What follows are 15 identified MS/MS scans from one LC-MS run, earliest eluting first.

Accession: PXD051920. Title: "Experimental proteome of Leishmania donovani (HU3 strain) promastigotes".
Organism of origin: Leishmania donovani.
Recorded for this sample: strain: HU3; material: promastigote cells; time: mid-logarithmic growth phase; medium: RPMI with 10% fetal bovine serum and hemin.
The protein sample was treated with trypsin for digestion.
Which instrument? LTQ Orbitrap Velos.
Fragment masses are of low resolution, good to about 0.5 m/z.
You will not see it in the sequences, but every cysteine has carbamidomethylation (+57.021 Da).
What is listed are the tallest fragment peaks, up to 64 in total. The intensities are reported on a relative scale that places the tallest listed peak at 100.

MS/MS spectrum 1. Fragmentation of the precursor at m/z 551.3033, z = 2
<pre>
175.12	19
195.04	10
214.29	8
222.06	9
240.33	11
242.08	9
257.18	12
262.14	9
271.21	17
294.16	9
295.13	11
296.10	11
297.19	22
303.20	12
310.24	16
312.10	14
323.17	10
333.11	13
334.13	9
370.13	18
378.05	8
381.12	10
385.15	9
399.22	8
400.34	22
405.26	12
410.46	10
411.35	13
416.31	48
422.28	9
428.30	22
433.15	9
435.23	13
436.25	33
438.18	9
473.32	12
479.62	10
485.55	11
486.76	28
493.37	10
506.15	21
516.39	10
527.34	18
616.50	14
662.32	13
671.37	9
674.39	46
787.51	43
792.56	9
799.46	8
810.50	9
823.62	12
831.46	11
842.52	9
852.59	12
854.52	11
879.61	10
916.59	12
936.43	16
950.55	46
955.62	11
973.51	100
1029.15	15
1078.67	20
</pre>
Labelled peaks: y_1 = 175.12, b_3-H2O = 297.19, y_2 = 303.20, a_4 or b_7²⁺ = 400.34, y_3 = 416.31, b_4 = 428.30, y_4-H2O = 527.34, y_5 = 674.39, y_6 = 787.51, b_7 = 799.46, y_7 = 916.59, y_8 = 973.51
Possible peptides:
1. KGELEELQR: 0.99
Share of listed intensity explained: 36%
Neutral mass: 1100.592 Da

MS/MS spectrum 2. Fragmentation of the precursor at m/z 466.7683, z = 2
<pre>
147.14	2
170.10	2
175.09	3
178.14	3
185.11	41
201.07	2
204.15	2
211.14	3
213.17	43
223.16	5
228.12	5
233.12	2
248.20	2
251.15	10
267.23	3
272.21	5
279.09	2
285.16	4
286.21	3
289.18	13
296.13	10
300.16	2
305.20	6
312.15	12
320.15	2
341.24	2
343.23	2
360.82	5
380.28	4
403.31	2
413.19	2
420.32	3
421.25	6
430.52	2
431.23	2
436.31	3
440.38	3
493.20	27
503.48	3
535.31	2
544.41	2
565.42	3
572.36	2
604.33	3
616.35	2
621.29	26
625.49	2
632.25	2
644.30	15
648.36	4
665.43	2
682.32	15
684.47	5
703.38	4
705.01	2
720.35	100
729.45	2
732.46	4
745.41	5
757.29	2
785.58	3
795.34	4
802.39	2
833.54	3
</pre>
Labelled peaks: y_1 = 147.14, a_2 = 185.11, y_2 = 204.15, b_2 = 213.17, y_3 = 305.20, b_3 = 312.15, b_4 = 440.38, y_5 = 493.20, y_6-NH3 = 604.33, y_6 = 621.29, y_7-NH3 = 703.38, y_7 = 720.35, b_7 = 729.45, y_8 = 833.54
Possible peptides:
1. VIVQGMTGK: 0.99
Share of listed intensity explained: 58%
Neutral mass: 931.522 Da

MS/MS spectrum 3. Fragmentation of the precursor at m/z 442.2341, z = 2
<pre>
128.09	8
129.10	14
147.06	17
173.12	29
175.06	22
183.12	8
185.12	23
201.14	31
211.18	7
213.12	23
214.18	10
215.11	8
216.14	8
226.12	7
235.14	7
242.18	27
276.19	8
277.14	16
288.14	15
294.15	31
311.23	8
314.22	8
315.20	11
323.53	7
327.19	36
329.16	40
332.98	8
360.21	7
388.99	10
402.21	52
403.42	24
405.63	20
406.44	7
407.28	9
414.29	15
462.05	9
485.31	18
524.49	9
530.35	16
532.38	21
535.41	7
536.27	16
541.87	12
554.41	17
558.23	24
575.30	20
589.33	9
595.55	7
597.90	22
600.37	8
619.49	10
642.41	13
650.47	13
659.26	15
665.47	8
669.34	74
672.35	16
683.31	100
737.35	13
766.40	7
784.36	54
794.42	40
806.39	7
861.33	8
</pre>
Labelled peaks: y_1-H2O = 129.10, y_1 = 147.06, a_2 = 173.12, b_2-H2O = 183.12, b_2 = 201.14, y_2-H2O = 276.19, y_2-NH3 = 277.14, y_2 = 294.15, y_3 = 407.28, y_4 = 536.27, y_5 = 683.31, b_6 = 737.35, y_6-H2O = 766.40, y_6 = 784.36
Possible peptides:
1. VTM[+15.9949]ELFK: 0.99
Share of listed intensity explained: 30%
Neutral mass: 882.454 Da

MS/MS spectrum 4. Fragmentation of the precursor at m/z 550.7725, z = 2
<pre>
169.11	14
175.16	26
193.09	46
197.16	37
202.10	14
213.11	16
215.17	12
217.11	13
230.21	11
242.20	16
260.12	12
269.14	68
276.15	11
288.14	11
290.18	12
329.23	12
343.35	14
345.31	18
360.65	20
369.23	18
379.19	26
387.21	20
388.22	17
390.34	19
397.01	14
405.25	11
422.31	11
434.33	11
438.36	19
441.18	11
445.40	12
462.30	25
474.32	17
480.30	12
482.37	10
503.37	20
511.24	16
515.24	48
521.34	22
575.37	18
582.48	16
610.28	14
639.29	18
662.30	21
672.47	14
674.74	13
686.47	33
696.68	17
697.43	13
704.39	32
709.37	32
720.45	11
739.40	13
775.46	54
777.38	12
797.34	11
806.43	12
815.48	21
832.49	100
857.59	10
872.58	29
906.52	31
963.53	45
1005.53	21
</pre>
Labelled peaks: y_1 = 175.16, b_2 = 269.14, y_2 = 276.15, a_3 = 369.23, b_3-H2O = 379.19, y_3 = 462.30, y_7²⁺ = 482.37, y_4 = 575.37, b_5 = 639.29, y_5 = 704.39, y_6-NH3 = 815.48, y_6 = 832.49, y_7 = 963.53
Possible peptides:
1. HMQELWTR: 0.99
Share of listed intensity explained: 31%
Neutral mass: 1099.530 Da

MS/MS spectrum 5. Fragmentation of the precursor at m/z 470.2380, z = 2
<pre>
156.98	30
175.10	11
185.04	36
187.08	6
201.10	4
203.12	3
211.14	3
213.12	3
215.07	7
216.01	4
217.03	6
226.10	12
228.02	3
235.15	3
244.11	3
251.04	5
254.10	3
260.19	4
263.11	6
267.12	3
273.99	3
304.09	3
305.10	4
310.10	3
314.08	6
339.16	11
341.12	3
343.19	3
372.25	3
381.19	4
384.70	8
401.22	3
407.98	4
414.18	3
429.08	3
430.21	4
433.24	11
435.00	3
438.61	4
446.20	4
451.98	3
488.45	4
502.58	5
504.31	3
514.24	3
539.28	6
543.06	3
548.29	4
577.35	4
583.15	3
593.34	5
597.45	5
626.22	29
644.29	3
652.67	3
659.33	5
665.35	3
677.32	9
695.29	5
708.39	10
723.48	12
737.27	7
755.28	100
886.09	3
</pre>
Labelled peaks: a_2 = 156.98, b_2 = 185.04, b_3 = 314.08, b_4 = 401.22, b_5-H2O = 514.24, y_4 = 539.28, y_5 = 626.22, y_6-H2O = 737.27, y_6 = 755.28
Possible peptides:
1. AIESMNFK: 0.99
Share of listed intensity explained: 46%
Taxon: Leishmania donovani
Neutral mass: 938.461 Da

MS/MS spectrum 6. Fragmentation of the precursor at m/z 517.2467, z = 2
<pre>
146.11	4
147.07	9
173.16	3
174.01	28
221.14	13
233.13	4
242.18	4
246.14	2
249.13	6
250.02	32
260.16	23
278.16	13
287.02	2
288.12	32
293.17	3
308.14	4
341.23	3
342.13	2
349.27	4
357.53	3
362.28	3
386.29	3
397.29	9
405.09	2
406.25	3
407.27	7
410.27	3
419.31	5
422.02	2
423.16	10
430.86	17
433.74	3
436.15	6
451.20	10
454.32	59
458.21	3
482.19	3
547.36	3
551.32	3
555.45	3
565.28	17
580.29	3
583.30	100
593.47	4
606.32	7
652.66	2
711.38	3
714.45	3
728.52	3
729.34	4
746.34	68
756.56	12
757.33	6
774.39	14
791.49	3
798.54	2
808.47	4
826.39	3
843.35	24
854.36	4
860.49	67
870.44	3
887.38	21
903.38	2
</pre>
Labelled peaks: a_1 = 146.11, y_1 = 147.07, b_1 = 174.01, y_2-H2O = 242.18, y_2 or a_2 = 260.16, b_2 = 288.12, y_3 = 397.29, a_3 = 423.16, y_7²⁺ = 430.86, b_3 = 451.20, y_4 = 454.32, y_5-H2O = 565.28, b_4 = 580.29, y_5 = 583.30, y_6-NH3 = 729.34, y_6 = 746.34, b_6 = 774.39, y_7-NH3 = 843.35, y_7 = 860.49, b_7-NH3 = 870.44, b_7 = 887.38
Possible peptides:
1. [+42.0106]-MNYEGHLK: 0.99
Share of listed intensity explained: 72%
Neutral mass: 1032.479 Da

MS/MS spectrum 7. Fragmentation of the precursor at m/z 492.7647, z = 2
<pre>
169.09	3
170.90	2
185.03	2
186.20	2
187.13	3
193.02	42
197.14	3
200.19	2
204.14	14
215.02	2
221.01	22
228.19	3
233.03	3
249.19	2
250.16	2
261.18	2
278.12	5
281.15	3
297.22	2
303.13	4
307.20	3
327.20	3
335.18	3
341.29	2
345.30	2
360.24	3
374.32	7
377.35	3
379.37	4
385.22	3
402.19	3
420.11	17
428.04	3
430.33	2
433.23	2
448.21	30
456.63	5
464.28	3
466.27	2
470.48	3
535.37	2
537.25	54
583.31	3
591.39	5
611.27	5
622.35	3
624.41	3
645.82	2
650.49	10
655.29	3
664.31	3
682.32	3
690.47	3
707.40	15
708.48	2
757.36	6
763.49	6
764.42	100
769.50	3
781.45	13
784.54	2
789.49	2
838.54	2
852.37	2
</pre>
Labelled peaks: y_2-NH3 = 187.13, a_2 = 193.02, y_2 = 204.14, b_2 = 221.01, a_3 = 250.16, b_3 = 278.12, y_3 = 303.13, a_4 = 307.20, b_4 = 335.18, y_4 = 374.32, b_5 = 448.21, y_5 = 537.25, a_6 = 583.31, b_6 = 611.27, y_6 = 650.49, b_7-H2O = 664.31, b_7 = 682.32, y_7-NH3 = 690.47, y_7 = 707.40, y_7 iso1 = 708.48, y_8 = 764.42, b_8 = 781.45
Possible peptides:
1. GYGGIYAVGK: 0.99
Share of listed intensity explained: 72%
Neutral mass: 983.515 Da

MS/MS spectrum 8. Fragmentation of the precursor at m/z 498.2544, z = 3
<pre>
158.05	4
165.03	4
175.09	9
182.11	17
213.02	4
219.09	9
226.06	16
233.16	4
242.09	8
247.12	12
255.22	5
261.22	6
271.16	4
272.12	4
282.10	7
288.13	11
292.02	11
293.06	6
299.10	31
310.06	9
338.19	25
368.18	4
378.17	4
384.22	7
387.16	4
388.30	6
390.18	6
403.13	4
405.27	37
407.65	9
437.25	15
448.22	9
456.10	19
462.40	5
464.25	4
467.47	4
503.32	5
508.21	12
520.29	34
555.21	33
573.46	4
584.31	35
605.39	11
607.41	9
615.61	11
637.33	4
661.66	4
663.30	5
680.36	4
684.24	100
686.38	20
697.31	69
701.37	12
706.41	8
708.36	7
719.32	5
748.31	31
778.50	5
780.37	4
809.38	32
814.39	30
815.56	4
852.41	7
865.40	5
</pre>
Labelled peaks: y_1-NH3 = 158.05, y_1 = 175.09, y_3²⁺ = 219.09, y_2 = 338.19, y_6²⁺ = 405.27, y_3 = 437.25, b_4 = 456.10, b_5 = 555.21, y_4 = 584.31, b_6 = 684.24, y_6 = 809.38
Possible peptides:
1. HFNGVEPQFVYR: 0.99
Share of listed intensity explained: 37%
Taxon: Leishmania donovani
Neutral mass: 1491.741 Da

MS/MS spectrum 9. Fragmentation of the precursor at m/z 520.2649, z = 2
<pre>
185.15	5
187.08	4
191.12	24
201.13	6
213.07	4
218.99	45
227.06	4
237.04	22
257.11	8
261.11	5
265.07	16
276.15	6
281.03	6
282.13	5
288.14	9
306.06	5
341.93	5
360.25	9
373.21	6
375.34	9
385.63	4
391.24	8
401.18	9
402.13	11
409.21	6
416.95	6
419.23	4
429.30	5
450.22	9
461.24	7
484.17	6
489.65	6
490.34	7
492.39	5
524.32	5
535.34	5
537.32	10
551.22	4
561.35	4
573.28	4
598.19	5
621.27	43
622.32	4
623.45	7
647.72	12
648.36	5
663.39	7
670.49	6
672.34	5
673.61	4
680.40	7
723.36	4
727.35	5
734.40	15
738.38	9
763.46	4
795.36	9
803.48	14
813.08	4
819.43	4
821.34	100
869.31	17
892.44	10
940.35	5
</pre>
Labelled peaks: a_2 = 191.12, b_2-H2O = 201.13, b_2 = 218.99, y_2 = 276.15, b_3-H2O = 288.14, b_3 = 306.06, y_3 = 375.34, a_4 = 391.24, b_4-H2O = 401.18, b_4 = 419.23, y_4 = 490.34, y_5 = 621.27, y_5 iso1 = 622.32, y_6 = 734.40, y_7-H2O = 803.48, y_7 = 821.34, y_8 = 892.44
Possible peptides:
1. FASIMDVEK: 0.99
Share of listed intensity explained: 51%
Neutral mass: 1038.515 Da

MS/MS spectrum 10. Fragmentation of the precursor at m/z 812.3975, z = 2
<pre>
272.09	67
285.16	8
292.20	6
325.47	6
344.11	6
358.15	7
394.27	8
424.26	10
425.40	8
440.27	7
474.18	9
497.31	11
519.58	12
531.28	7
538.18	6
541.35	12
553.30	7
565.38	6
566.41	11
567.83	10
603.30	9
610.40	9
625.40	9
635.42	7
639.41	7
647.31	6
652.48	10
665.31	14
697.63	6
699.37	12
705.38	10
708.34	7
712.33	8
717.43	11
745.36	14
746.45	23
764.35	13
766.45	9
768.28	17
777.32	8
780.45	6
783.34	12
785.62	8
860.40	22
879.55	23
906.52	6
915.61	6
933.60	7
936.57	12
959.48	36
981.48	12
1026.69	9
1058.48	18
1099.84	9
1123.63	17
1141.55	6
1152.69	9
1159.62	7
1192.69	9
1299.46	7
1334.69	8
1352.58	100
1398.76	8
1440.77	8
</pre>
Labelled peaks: y_2 = 272.09, b_8²⁺ = 440.27, a_5 = 538.18, b_5 = 566.41, b_6-H2O = 647.31, b_6 = 665.31, y_6 = 745.36, b_7-H2O = 746.45, b_7 = 764.35, y_7 = 860.40, b_8 = 879.55, b_9 = 936.57, y_8 = 959.48, y_9 = 1058.48, b_12-H2O = 1334.69, b_12 = 1352.58
Possible peptides:
1. LVDTHVVDGWDDPR: 0.90
Share of listed intensity explained: 48%
Neutral mass: 1622.780 Da

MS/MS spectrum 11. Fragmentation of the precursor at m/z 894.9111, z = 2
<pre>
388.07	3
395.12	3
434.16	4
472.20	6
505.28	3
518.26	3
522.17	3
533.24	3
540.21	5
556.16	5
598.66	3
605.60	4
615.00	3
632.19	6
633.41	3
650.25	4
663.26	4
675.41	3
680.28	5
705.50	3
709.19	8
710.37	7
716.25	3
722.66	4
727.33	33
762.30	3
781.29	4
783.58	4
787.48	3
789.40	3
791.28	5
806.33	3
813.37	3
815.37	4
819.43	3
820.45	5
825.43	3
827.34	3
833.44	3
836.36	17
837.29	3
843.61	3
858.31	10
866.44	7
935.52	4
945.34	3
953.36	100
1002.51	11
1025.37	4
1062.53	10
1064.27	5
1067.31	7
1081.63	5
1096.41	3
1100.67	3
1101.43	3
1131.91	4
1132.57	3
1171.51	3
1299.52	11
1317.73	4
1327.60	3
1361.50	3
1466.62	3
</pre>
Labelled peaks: y_4 = 472.20, b_4 = 522.17, y_5-NH3 = 556.16, a_5 = 680.28, y_7 = 727.33, b_6-NH3 = 819.43, b_6 = 836.36, b_6 iso1 = 837.29, y_9-H2O = 935.52, y_9 = 953.36, b_8 = 1062.53, y_10 = 1081.63, b_11-H2O = 1299.52, b_11 = 1317.73
Possible peptides:
1. WGYDWQPEPGTPEAR: 0.90
Share of listed intensity explained: 51%
Neutral mass: 1787.808 Da

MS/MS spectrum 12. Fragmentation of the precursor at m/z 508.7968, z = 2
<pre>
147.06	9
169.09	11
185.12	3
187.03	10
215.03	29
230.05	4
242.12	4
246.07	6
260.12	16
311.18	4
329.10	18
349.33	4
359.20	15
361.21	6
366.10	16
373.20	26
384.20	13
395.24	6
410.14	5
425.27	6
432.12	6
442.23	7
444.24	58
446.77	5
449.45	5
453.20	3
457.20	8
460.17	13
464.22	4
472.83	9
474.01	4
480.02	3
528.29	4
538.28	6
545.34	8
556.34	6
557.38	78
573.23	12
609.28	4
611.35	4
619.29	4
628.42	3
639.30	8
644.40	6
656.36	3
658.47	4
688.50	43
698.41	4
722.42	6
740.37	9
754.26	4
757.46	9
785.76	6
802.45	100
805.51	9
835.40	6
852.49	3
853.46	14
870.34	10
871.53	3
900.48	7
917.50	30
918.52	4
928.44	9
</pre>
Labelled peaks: y_1 = 147.06, a_2 = 187.03, b_2 = 215.03, y_2-H2O = 242.12, y_2 = 260.12, b_3-H2O = 311.18, b_3 = 329.10, y_3 = 373.20, a_4 = 432.12, b_4-H2O = 442.23, y_4 = 444.24, b_4 = 460.17, y_5 = 557.38, b_5 = 573.23, b_6 = 644.40, y_6 = 688.50, b_7-NH3 = 740.37, b_7 = 757.46, y_7 = 802.45, b_8-H2O = 852.49, b_8-NH3 = 853.46, b_8 = 870.34, b_8 iso1 = 871.53, y_8-NH3 = 900.48, y_8 = 917.50, y_8 iso1 = 918.52
Possible peptides:
1. VDNMLALIK: 0.99
Share of listed intensity explained: 69%
Neutral mass: 1015.579 Da

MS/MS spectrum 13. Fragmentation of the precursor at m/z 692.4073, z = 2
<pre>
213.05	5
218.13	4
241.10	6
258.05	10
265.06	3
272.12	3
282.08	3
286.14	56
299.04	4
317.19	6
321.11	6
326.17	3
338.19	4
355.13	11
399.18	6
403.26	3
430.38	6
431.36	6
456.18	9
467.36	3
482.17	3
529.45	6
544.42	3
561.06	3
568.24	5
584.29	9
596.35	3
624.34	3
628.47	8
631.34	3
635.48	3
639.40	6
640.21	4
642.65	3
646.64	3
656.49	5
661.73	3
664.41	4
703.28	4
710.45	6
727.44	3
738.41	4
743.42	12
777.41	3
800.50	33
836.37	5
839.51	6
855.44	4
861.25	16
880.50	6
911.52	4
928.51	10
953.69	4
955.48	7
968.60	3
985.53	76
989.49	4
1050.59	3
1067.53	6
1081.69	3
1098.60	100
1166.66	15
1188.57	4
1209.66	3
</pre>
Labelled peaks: y_2 = 218.13, a_2 = 258.05, b_2 = 286.14, y_3 = 317.19, b_3 = 399.18, y_4 = 430.38, b_4 = 456.18, y_5 = 529.45, b_5 = 584.29, b_6-NH3 = 624.34, y_6 = 628.47, b_7-H2O = 738.41, y_7 = 743.42, y_8 = 800.50, b_8 = 855.44, y_9-NH3 = 911.52, y_9 = 928.51, y_10-NH3 = 968.60, y_10 = 985.53, b_10-NH3 = 1050.59, b_10 = 1067.53, y_11-NH3 = 1081.69, y_11 = 1098.60, b_11 = 1166.66, a_12 = 1209.66
Possible peptides:
1. VWIGQGDVVLVAK: 0.99
Share of listed intensity explained: 69%
Taxon: Leishmania donovani
Neutral mass: 1382.800 Da

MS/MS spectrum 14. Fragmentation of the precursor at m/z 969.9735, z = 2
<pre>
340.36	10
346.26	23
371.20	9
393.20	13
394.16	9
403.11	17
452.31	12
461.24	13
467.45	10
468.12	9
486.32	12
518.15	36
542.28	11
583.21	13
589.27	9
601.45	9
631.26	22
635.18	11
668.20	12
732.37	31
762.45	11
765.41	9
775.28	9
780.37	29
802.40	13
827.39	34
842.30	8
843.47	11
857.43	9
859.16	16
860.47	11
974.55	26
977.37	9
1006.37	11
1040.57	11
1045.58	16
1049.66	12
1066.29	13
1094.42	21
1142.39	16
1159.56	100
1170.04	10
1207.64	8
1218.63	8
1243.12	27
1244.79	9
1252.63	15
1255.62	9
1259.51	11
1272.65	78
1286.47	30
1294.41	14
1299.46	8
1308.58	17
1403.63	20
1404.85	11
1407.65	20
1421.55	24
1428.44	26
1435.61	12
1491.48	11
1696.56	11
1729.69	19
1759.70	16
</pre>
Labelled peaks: y_3 = 403.11, y_4 = 518.15, y_5 = 631.26, y_6 = 732.37, b_7-H2O = 762.45, b_7 = 780.37, y_14²⁺ = 827.39, y_7-NH3 = 843.47, y_7 = 860.47, y_8 = 974.55, y_9 = 1045.58, y_10 = 1159.56, b_11 = 1207.64, y_11-NH3 = 1255.62, y_11 = 1272.65, b_12 = 1308.58, y_12 = 1403.63, b_13 = 1421.55
Possible peptides:
1. EGVYSMINANQTIDEVR: 0.99
Share of listed intensity explained: 46%
Neutral mass: 1937.932 Da

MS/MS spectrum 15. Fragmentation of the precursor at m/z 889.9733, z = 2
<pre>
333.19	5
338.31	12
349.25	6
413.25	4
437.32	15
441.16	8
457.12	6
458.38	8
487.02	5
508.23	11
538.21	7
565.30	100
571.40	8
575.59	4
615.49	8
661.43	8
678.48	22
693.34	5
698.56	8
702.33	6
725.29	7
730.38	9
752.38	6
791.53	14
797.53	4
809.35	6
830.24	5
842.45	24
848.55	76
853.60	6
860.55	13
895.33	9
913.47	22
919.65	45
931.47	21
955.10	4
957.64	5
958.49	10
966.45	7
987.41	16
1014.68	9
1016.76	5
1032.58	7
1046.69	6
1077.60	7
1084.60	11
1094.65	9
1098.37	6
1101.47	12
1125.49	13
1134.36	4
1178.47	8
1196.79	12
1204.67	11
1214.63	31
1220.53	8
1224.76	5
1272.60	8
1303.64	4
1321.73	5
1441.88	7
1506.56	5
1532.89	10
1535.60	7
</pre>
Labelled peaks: y_2 = 338.31, y_3 = 437.32, y_4 = 508.23, y_5 = 565.30, y_6-NH3 = 661.43, y_6 = 678.48, b_7-NH3 = 730.38, y_7 = 791.53, b_8-H2O = 842.45, y_8 = 848.55, b_8 = 860.55, b_9-H2O = 913.47, y_9 = 919.65, b_9 = 931.47, y_10-H2O = 1014.68, y_10 = 1032.58, b_11-NH3 = 1084.60, b_11 = 1101.47, b_12-H2O = 1196.79, b_12 = 1214.63, b_15 = 1441.88
Possible peptides:
1. DTNTSDLLAGLLGAVYR: 0.99
Share of listed intensity explained: 62%
Neutral mass: 1777.932 Da